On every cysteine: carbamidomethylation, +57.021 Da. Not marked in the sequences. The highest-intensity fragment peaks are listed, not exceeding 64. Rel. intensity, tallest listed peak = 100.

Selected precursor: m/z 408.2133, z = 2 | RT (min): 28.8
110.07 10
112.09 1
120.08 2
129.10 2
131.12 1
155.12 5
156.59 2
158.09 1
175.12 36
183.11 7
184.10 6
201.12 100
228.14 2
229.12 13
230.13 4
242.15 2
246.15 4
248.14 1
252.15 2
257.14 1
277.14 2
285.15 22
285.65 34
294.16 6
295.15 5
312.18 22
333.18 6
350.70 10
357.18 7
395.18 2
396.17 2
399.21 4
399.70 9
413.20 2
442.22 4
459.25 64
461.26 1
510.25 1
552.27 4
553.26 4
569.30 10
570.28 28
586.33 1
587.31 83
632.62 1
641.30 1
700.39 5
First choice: N(+0.98)LQFHR
Assignment confidence: confident, 99%
Other possibilities: none
Monoisotopic mass: 814.4086 Da; Cleavages seen: 5 of 5; From protein: 4-hydroxyphenylpyruvate dioxygenase (HPD, P32754); Location: 203-208; Organism: Homo sapiens; Observed mass: 814.412 Da; Residues the ladder does not order: none
Assignments: 110.07: immonium H, 112.09: immonium R-17, 120.08: immonium F, 158.09: y1-17, 175.12: y1, 201.12: a2, 229.12: b2, 242.15: int LQ, 285.65: y4-17^2, 294.16: y4^2, 295.15: y2-17, 312.18: y2, 350.70: y5^2, 357.18: b3, 399.21: precursor-18^2, 399.70: precursor-17^2, 413.20: int QFH, 442.22: y3-17, 459.25: y3, 569.30: y4-18, 570.28: y4-17, 587.31: y4, 641.30: b5, 700.39: y5

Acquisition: In terms of species, the sample is from Homo sapiens. Protein digestion was performed with trypsin. Fragmentation type: HCD.